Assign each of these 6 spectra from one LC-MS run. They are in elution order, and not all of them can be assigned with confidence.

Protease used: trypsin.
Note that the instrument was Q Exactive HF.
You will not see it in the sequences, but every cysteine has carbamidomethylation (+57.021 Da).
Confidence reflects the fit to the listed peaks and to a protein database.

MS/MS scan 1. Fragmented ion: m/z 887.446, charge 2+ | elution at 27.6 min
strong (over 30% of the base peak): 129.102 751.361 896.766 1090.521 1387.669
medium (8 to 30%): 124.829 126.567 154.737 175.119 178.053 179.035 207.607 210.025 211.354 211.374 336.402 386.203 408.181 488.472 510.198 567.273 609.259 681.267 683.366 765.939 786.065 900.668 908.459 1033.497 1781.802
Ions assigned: [(567.273, "y5"), (751.361, "y7 +PS"), (1090.521, "y11"), (1387.669, "y14 +PLS"), (386.203, "b4"), (683.366, "b7 +PLS"), (129.102, "y1-18")]
Match: KAGEPLSPGANPSYGAEK picked at isotope +1
Assignment confidence: weak, 60%

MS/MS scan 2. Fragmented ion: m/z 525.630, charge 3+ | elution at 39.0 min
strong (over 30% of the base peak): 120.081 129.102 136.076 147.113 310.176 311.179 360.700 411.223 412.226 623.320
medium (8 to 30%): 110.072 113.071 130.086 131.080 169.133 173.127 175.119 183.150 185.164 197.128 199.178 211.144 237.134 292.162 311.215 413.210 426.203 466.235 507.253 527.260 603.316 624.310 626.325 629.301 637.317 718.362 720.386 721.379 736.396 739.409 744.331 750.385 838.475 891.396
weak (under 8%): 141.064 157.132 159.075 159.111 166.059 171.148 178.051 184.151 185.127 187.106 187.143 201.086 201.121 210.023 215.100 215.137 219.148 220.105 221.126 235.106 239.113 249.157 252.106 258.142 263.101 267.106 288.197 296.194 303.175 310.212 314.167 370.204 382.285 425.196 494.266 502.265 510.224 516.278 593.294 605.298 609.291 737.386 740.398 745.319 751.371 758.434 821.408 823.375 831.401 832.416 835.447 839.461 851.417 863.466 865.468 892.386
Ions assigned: [(147.113, "y1 +K"), (413.210, "y3 +HE"), (527.260, "y4 +N"), (626.325, "y5 +V"), (739.409, "y6 +L"), (370.204, "y6^2"), (838.475, "y7 +V"), (237.134, "b2 +VH"), (494.266, "b5 +SVA"), (623.320, "b6 +E"), (736.396, "b7 +I"), (129.102, "y1-18"), (130.086, "y1-17"), (258.142, "y2-18"), (510.224, "y4-17"), (609.291, "y5-17"), (411.223, "y7-17^2"), (605.298, "b6-18"), (314.167, "internal AEI"), (110.072, "Imm-H")]
Match: VHSVAEIVLVNHEK picked at isotope +1
Assignment confidence: very strong, 99%

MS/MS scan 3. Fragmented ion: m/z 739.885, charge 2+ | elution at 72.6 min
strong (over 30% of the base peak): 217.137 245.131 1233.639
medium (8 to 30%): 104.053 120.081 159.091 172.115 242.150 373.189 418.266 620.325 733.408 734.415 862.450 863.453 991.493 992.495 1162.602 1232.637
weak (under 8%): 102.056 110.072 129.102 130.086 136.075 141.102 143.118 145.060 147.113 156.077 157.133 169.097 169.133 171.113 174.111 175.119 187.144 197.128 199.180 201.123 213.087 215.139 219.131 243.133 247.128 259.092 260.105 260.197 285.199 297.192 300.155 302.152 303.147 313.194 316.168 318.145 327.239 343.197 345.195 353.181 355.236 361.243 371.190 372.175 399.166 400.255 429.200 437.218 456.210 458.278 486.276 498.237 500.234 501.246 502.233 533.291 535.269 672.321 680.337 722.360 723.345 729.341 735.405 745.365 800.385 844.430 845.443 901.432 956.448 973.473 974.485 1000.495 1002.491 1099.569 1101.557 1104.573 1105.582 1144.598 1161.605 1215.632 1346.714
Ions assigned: [(147.113, "y1 +K"), (260.197, "y2 +L"), (361.243, "y3 +T"), (418.266, "y4 +G"), (533.291, "y5 +D"), (620.325, "y6 +S"), (733.408, "y7 +I"), (862.450, "y8 +E"), (991.493, "y9 +E"), (1104.573, "y10 +L"), (1161.605, "y11 +G"), (1232.637, "y12 +A"), (245.131, "b2 +MI"), (316.168, "b3 +A"), (373.189, "b4 +G"), (486.276, "b5 +L"), (129.102, "y1-18"), (130.086, "y1-17"), (400.255, "y4-18"), (844.430, "y8-18"), (973.473, "y9-18"), (217.137, "a2"), (345.195, "a4"), (458.278, "a5"), (143.118, "internal GL-28"), (171.113, "internal GL"), (187.144, "internal TL-28"), (197.128, "internal TL-18"), (201.123, "internal IS"), (215.139, "internal TL"), (242.150, "internal IAG"), (243.133, "internal LE"), (259.092, "internal EE"), (300.155, "internal GLE"), (355.236, "internal IAGL"), (371.190, "internal AGLE"), (372.175, "internal LEE"), (429.200, "internal GLEE"), (102.056, "Imm-E"), (104.053, "Imm-M"), (734.415, "y7 iso1"), (863.453, "y8 iso1"), (974.485, "y9-18 iso1"), (992.495, "y9 iso1"), (1105.582, "y10 iso1"), (1162.602, "y11 iso1"), (1233.639, "y12 iso1")]
Match: MIAGLEEISDGTLK picked at isotope +2
Assignment confidence: very strong, 99%

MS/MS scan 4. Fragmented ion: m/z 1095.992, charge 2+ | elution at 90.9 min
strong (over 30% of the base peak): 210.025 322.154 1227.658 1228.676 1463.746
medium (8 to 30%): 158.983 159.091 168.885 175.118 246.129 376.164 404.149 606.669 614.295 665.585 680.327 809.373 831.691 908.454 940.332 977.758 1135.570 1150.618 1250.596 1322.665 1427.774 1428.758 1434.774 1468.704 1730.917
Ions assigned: [(175.118, "y1 +R"), (680.327, "y5"), (809.373, "y6 +E"), (908.454, "y7 +V"), (1135.570, "y9 +NL"), (1250.596, "y10 +D"), (1468.704, "y12 +FA"), (322.154, "a2"), (159.091, "Imm-W")]
Match: WYAEGDFADNLVEDYNIR picked at isotope +1
Assignment confidence: strong, 90%

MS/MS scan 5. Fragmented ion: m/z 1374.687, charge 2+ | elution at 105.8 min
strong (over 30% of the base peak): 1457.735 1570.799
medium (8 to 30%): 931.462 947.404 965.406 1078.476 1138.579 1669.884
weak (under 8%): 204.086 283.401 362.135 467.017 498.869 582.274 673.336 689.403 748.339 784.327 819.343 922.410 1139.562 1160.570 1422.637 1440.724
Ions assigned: [(689.403, "y7"), (1160.570, "y11"), (1457.735, "y14 +PSL"), (1570.799, "y15 +L"), (1669.884, "y16 +V"), (965.406, "b8"), (1078.476, "b9 +I"), (1440.724, "y14-17"), (582.274, "b5-18"), (784.327, "b7-18"), (947.404, "b8-18")]
Match: ELEDLDSYIVLPSLNDNQGIMGALK picked at isotope +1
Assignment confidence: strong, 90%

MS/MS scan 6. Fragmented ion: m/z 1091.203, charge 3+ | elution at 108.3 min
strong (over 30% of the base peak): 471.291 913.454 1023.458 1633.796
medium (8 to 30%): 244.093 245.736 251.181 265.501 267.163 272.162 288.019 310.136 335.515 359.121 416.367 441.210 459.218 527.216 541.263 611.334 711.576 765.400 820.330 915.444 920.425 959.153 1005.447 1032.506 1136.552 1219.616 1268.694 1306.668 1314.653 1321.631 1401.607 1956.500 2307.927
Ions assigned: [(471.291, "y4"), (765.400, "y6 +YM"), (1136.552, "y9 +IEE"), (1306.668, "y11 +GL"), (1633.796, "y14 +PTE"), (459.218, "b5"), (441.210, "b5-18"), (541.263, "b6-17"), (359.121, "internal DQD"), (611.334, "internal PTEGLI")]
Match: SGNTVVQYADQDVFLPTEGLIEEYMPNLK picked at isotope +1
Assignment confidence: weak, 55%